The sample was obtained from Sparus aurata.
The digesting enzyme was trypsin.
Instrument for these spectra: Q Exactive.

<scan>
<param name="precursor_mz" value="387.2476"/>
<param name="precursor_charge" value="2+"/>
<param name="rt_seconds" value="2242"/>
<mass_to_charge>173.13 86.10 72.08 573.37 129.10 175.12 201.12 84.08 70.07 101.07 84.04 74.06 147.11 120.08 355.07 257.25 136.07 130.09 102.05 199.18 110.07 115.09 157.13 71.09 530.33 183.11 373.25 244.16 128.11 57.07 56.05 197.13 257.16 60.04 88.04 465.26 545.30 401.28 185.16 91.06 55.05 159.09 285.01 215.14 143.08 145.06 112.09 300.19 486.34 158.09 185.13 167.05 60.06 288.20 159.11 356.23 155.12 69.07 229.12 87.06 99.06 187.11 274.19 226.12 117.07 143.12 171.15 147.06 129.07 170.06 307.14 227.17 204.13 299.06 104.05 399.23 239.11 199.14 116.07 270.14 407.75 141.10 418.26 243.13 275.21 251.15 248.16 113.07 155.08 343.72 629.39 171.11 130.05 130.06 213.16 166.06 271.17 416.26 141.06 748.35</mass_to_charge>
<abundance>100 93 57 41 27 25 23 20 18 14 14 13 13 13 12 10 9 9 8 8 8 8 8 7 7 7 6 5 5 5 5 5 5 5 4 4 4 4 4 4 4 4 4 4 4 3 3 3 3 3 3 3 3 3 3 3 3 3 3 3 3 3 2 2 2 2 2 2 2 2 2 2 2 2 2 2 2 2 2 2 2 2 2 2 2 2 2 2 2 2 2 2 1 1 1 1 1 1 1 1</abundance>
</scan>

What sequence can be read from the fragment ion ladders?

The 2+ precursor at m/z 387.2476 corresponds to a neutral mass of 772.481 Da.

y series, C-terminal end first, starting from the mass of water plus a proton (19.018):
y1 175.12: +156.10 = R
y2 274.19: +99.07 = V
y3 373.25: +99.06 = V
y4 486.34: +113.09 = L/I
y5 573.37: +87.03 = S
Subtracting the last y ion from MH+: 200.12 = a gap that could be L/I + S, or T + V

Combined: <200.12>SLVVR. These steps give only the mass of each gap. Mass does not tell L from I, so L stands for either.

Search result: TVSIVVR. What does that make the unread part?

200.12 Da is TV, whose residues add up to 200.116.
Peptide mass: 772.481 Da (calculated).

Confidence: firm
Peak identities:
immonium S 60.04
immonium V 72.08
a1 74.06
immonium L/I 86.10
immonium R-NH3 112.09
y1-NH3 158.09
VS-CO internal 159.11
VV-CO internal 171.15
a2 173.13
y1 175.12
b2-H2O 183.11
IV-CO internal 185.16
VS internal 187.11
VV internal 199.14
b2 201.12
IV internal 213.16
y2-NH3 257.16
b3-H2O 270.14
y2 274.19
VSI internal 300.19
y3-NH3 356.23
y3 373.25
y4 486.34
y5 573.37